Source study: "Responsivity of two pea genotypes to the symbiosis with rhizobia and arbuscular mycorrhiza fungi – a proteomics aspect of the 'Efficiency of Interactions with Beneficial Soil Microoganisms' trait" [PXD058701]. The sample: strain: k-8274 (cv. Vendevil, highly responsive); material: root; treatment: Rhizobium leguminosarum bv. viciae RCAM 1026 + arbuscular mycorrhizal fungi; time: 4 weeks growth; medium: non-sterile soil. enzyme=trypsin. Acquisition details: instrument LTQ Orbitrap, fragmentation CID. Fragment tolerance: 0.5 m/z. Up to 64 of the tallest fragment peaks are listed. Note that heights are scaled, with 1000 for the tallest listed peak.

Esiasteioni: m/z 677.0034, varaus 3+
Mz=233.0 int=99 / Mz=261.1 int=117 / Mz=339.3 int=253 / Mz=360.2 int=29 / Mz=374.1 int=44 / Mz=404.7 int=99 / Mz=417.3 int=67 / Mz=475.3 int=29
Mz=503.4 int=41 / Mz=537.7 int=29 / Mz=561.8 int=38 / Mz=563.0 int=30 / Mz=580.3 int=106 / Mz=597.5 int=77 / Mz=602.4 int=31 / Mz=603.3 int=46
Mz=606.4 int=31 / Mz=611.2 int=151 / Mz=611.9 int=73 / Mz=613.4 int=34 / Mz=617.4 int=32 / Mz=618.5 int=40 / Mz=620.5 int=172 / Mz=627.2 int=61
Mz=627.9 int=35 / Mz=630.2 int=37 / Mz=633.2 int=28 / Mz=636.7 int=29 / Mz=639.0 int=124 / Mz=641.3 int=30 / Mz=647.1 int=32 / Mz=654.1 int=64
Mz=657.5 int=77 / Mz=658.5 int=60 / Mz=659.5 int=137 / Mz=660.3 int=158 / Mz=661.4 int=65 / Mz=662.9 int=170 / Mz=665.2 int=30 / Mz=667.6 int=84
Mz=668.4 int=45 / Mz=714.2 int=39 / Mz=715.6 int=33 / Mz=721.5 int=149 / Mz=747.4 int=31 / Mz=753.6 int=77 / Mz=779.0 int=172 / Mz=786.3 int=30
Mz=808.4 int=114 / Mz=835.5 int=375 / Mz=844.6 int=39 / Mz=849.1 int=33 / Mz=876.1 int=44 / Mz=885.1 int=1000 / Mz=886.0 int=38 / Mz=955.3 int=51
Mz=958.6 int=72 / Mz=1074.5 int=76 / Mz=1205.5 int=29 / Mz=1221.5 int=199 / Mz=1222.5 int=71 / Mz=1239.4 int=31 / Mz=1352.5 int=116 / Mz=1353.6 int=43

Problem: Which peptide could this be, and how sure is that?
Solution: LFVLDYHDAFMPYLER, 0.99

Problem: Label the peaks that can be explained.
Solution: 417.3 [y3], 580.3 [y4], 339.3 [y5 2+], 808.4 [y6], 404.7 [y6 2+], 955.3 [y7], 721.5 [y11 2+], 779.0 [y12 2+], 835.5 [y13 2+], 885.1 [y14 2+], 958.6 [y15 2+], 261.1 [b2], 360.2 [b3], 1074.5 [b9], 537.7 [b9 2+], 1221.5 [b10], 611.2 [b10 2+], 1352.5 [b11], 660.3 [y5-NH3], 667.6 [b11-H2O 2+], 233.0 [a2], 661.4 [y5-NH3 iso1], 1222.5 [b10 iso1], 1353.6 [b11 iso1]

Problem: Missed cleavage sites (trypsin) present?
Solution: No.

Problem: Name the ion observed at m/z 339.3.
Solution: m/z 339.3 = y5 2+; the last 5 residues (PYLER), charge 2+.

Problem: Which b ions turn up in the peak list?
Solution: b2, b3, b9, b10 and b11.